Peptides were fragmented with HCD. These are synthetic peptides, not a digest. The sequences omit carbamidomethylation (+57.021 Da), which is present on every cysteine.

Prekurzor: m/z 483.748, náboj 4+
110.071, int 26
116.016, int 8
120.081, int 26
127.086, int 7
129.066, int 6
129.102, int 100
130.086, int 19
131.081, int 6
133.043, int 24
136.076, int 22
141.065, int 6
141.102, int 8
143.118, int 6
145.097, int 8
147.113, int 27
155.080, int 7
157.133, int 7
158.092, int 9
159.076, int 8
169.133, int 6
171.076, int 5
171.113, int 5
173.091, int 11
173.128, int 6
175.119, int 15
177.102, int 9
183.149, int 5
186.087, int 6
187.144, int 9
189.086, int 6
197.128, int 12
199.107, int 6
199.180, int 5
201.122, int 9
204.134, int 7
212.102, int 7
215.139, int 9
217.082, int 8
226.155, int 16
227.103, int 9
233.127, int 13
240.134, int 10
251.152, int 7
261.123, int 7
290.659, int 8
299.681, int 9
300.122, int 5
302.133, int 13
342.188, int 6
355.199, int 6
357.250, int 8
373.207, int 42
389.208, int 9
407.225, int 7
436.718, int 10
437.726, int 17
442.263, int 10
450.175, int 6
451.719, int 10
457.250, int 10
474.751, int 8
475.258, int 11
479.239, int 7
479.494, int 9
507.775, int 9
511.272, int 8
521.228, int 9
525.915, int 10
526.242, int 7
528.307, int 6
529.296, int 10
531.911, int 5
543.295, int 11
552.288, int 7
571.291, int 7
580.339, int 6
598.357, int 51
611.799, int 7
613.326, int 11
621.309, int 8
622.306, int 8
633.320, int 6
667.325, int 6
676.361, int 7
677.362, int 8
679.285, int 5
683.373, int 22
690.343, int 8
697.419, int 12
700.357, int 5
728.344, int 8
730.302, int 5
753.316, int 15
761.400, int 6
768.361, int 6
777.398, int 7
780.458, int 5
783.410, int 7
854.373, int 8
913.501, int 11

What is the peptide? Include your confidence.
KLEASCGTATSEVPKPEK [99%]

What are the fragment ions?
129.102: y1-H2O+ | 598.357: y5+ | 373.207: y3+ | 147.113: y1+ | 133.043: imm. C(cam) | 130.086: y1-NH3+ | 697.419: y6+ | 613.326: y12-H2O++ | 913.501: y8+ | 543.295: y10++ | 457.250: y8++ | 442.263: b4+ | 529.296: b5+ | 299.681: y5++ | 479.494: precursor-NH3++++ | 507.775: y9++ | 728.344: b7-H2O+ | 479.239: precursor-H2O++++ | 251.152: y4++ | 580.339: y5-H2O+ | 355.199: y3-H2O+

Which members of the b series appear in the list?
b4 and b5.